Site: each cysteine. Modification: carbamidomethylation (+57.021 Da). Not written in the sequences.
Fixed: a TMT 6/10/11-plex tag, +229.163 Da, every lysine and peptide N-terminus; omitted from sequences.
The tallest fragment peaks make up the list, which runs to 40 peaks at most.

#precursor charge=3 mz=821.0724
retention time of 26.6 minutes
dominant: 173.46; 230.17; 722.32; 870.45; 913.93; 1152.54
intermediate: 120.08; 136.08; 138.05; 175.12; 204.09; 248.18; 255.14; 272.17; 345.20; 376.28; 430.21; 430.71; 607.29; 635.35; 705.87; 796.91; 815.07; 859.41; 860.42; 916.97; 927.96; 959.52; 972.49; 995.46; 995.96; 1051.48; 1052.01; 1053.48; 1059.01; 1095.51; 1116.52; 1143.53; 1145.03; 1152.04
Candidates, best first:
1. DFDDSLEKCEEYLSPR | very strong, 99%
Mods: only the fixed ones | Molecular formula: C101[13C]8H167N23[15N]2O37S | Error: +2.8 ppm | Bond coverage: 10 of 15 | From protein: Spermatogenesis-associated protein 6 (SPATA6, Q9NWH7) | Position in protein: 312-327 | Taxon: Homo sapiens | Order taken from the database: F2-D3, S5-E7, C9-E11
Assignments: 175.12 y1 +R, 272.17 y2 +P, 635.35 y5 +YLS, 1053.48 y8 +CEE, 705.87 y9++ +K, 870.45 y12++ +SLE, 927.96 y13++ +D, 1059.01 y15++ +FD, 345.20 b1 +D, 607.29 b3 +FD, 722.32 b4 +D, 1051.48 b7 +SLE, 913.93 b11++, 995.46 b12++ +Y, 1052.01 b13++ +L, 1095.51 b14++ +S, 255.14 y2-NH3, 815.07 precursor-H2O+++, 120.08 Imm-F, 136.08 Imm-Y, 230.17 intact tag, 995.96 b12++ iso1

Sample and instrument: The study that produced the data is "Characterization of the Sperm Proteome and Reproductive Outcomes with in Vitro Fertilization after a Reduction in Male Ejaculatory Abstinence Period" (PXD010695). Taxonomy: Homo sapiens. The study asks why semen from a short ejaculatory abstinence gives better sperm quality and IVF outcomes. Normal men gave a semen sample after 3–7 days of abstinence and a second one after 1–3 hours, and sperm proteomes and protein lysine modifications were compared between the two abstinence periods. Experimental condition: material: sperm from semen; clinical group: normal. Protease for the digest: trypsin. Fragmentation: HCD; instrument: Orbitrap Fusion.